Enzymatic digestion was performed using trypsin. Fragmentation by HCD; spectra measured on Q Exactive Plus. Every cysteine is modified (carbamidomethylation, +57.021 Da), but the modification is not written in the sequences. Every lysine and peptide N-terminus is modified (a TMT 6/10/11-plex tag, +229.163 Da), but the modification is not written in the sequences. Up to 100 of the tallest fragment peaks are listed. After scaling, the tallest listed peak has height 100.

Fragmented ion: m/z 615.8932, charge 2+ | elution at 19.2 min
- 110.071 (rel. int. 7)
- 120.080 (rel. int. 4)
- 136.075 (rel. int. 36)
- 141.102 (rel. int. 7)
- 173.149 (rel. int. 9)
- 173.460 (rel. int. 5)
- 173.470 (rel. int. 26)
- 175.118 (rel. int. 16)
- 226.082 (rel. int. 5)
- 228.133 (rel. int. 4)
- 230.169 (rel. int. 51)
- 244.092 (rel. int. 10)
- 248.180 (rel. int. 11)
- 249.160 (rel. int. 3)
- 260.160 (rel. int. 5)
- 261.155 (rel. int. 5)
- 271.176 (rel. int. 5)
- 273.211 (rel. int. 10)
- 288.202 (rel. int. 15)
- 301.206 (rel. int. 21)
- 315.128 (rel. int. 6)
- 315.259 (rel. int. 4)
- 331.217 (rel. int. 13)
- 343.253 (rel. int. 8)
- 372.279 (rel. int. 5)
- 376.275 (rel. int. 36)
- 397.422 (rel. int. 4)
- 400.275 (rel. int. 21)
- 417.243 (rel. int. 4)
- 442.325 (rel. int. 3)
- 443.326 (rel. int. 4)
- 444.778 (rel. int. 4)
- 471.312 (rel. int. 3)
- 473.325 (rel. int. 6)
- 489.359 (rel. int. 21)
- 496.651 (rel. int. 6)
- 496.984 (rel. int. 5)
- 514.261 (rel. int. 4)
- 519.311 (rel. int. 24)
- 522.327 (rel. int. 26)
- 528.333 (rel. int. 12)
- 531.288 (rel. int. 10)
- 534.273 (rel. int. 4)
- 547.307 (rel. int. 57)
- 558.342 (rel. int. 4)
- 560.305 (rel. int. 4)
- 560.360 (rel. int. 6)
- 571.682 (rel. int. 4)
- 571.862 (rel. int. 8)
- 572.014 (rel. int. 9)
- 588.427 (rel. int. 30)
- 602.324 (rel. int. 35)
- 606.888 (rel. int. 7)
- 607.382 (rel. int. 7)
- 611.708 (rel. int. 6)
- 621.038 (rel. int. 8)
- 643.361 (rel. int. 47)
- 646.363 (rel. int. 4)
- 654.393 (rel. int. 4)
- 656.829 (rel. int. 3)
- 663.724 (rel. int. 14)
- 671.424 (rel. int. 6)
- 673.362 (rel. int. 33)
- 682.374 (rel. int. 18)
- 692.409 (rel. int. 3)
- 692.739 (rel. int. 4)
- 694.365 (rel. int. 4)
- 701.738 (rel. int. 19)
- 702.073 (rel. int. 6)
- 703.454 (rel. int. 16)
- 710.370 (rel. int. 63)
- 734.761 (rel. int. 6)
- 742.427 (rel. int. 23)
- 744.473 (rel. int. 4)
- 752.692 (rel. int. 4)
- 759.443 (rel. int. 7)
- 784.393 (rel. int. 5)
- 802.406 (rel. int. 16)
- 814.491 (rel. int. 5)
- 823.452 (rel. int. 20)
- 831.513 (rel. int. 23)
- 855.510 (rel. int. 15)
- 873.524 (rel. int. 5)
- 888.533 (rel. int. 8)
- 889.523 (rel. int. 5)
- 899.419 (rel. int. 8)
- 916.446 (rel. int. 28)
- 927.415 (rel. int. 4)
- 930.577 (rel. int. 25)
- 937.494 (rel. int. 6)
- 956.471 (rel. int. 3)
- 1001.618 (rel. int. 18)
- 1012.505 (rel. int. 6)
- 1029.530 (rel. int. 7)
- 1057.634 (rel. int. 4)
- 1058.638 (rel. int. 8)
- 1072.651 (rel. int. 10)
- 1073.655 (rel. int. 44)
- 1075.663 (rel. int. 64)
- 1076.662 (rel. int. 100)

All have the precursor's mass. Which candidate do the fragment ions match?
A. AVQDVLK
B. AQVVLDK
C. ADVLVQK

A, sequence AVQDVLK. Ion types: b and y; matched: 12 for A, 6 for B and 4 for C.

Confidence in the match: 0.99
Fragment matches: y1+ = 376.275 | y2+ = 489.359 | y3+ = 588.427 | y4+ = 703.454 | y5+ = 831.513 | y6+ = 930.577 | b1+ = 301.206 | b2+ = 400.275 | b3+ = 528.333 | b4+ = 643.361 | b5+ = 742.427 | b6+ = 855.510 | y5-NH3+ = 814.491 | a1+ = 273.211 | a2+ = 372.279 | precursor-H2O++ = 606.888 | precursor-NH3++ = 607.382 | intact tag = 230.169